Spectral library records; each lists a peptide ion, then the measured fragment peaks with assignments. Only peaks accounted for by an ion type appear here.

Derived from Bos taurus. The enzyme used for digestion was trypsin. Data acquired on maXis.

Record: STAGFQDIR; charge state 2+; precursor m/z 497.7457
120.080	29	imm(F)
145.096	7	internal-TA-CO
158.092	6	y1-NH3
161.091	38	a2
171.075	59	b2-H2O
173.090	6	internal-TA
175.117	21	y1
189.086	27	b2
242.112	20	b3-H2O
288.201	100	y2
403.226	11	y3
514.258	7	y4-NH3
531.283	21	y4
678.350	17	y5
735.372	67	y6
806.407	80	y7
Conf.: confident, 99%

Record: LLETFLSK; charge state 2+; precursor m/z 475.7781
120.080	13	imm(F)
129.102	13	y1-H2O
147.112	12	y1
199.179	100	a2
216.133	7	y2-H2O
227.175	18	b2
234.144	29	y2
347.227	16	y3
360.151	21	internal-ETF-H2O
378.162	9	internal-ETF
491.246	8	internal-LETF
494.295	12	y4
595.342	22	y5
706.370	17	y6-H2O
724.380	50	y6
837.472	22	y7
Conf.: confident, 99%